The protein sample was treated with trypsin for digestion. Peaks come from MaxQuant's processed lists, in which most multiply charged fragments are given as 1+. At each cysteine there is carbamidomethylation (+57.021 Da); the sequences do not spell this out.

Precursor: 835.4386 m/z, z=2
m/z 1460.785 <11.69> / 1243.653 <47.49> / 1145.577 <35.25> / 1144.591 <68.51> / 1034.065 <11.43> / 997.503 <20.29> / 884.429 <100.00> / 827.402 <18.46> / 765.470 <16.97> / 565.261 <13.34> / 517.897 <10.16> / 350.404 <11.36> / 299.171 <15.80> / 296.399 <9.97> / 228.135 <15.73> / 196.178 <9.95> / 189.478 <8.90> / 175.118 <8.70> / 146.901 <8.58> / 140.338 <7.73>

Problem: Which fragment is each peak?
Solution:
175.118 → y1 +R
827.402 → y6
884.429 → y7 +G
997.503 → y8 +L
1144.591 → y9 +F
1243.653 → y10 +V
228.135 → b2 +IN
299.171 → b3 +A

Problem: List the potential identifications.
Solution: INAQVFLGPTYYQR (confidence 0.99)

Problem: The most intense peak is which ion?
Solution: m/z: 884.429 | Ion: y7 | Description: the last 7 residues (GPTYYQR), charge 1+

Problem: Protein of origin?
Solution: DNA-directed RNA polymerase subunit beta (LOC118273727, A0A2H1WJP6, Spodoptera frugiperda), residues 1038 to 1051; number of other genes with the same peptide: 1.

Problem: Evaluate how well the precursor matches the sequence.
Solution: Calculation gives m/z 835.4385, hence an error of +0.2 ppm.

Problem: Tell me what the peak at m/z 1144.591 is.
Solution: That peak, m/z 1144.591, is y9: the last 9 residues (FLGPTYYQR), charge 1+.